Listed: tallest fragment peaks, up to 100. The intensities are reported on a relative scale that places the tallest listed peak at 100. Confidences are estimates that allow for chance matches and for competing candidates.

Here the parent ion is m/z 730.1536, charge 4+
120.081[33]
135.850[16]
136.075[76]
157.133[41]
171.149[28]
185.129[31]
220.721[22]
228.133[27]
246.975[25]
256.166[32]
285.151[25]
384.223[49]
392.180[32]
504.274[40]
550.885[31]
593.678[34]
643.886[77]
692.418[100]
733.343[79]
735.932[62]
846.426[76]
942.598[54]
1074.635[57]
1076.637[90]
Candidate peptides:
1) GVQLM[+15.9949]LDAVIDYLPSPLDVK[+42.0106]PIIGHR	less likely
Observed mass: 2916.585 Da
Annotation:
  136.075 immonium Y
  285.151 b3
  643.886 y11(2+)
  692.418 y6
  735.932 y13(2+)
  1076.637 y9

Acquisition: This one is from Staphylococcus aureus. The proteins had been digested by trypsin. The mass spectrometer used for acquisition was Orbitrap Fusion Lumos.